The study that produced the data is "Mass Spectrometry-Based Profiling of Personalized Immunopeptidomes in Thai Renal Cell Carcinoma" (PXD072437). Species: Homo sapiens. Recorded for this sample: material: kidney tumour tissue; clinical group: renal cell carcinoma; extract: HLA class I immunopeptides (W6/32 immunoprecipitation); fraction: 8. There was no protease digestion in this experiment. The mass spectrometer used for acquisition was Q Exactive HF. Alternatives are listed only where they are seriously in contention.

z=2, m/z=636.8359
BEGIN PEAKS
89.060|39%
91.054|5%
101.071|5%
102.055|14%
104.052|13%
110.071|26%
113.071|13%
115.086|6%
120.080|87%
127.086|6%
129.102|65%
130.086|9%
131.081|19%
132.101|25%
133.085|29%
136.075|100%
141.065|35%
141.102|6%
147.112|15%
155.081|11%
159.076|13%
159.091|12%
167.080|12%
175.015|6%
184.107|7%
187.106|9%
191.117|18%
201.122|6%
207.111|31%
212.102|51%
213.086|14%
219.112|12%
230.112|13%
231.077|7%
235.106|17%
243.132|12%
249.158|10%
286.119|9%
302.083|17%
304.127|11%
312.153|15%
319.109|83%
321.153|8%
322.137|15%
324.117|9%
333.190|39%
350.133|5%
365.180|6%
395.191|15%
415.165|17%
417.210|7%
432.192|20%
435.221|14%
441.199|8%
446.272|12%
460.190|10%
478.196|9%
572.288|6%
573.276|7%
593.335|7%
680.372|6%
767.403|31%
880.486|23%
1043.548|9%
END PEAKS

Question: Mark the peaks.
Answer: y1 at 147.112, y2 at 333.190, y3 at 446.272, y4 at 593.335, y5 at 680.372, y6 at 767.403, y7 at 880.486, y8 at 1043.548, b2 at 159.076, b3 at 230.112, y1-H2O at 129.102, y1-NH3 at 130.086, b2-H2O at 141.065, b3-H2O at 212.102, a2 at 131.081, internal-LS at 201.122, internal-AY-CO at 207.111, internal-AY at 235.106, internal-SSF-H2O at 304.127, internal-SSF at 322.137, internal-AYLS at 435.221, immonium F at 120.080, immonium Y at 136.075, immonium W at 159.091

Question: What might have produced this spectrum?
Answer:
* GTAYLSSFLWK 99%